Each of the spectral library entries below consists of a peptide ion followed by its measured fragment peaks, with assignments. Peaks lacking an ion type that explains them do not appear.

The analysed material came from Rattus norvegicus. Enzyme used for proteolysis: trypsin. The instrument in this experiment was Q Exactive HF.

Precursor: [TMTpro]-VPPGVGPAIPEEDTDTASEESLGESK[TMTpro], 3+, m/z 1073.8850
pico 141.102 intens. 4 = PA-CO internal
pico 155.081 intens. 7 = PG internal
pico 169.097 intens. 5 = PA internal
pico 217.082 intens. 4 = DT internal
pico 226.118 intens. 12 = GPA internal
pico 227.102 intens. 6 = PE internal
pico 305.214 intens. 9 = tag ion
pico 351.202 intens. 8 = PPGV internal
pico 356.145 intens. 8 = PEE internal
pico 376.288 intens. 14 = a1
pico 404.282 intens. 100 = b1
pico 408.224 intens. 9 = PPGVG internal
pico 451.320 intens. 23 = y1
pico 471.172 intens. 13 = PEED internal
pico 501.335 intens. 4 = b2
pico 538.352 intens. 43 = y2
pico 572.219 intens. 5 = PEEDT internal
pico 655.410 intens. 14 = b4
pico 667.394 intens. 18 = y3
pico 687.246 intens. 17 = PEEDTD internal
pico 706.405 intens. 4 = y4-H2O
pico 724.416 intens. 86 = y4
pico 726.483 intens. 5 = a5
pico 754.478 intens. 47 = b5
pico 811.499 intens. 77 = b6
pico 837.499 intens. 21 = y5
pico 908.552 intens. 11 = b7
pico 924.531 intens. 32 = y6
pico 961.576 intens. 5 = b8-H2O
pico 979.589 intens. 33 = b8
pico 1035.564 intens. 4 = y7-H2O
pico 1053.574 intens. 20 = y7
pico 1064.678 intens. 9 = a9
pico 1092.673 intens. 82 = b9
pico 1182.616 intens. 11 = y8
pico 1251.637 intens. 4 = y9-H2O
pico 1269.649 intens. 30 = y9
pico 1340.685 intens. 10 = y10
pico 1441.733 intens. 8 = y11
pico 2109.958 intens. 7 = y17-H2O
pico 2127.971 intens. 17 = y17
pico 2816.364 intens. 5 = y25
Reliability: confident, 99%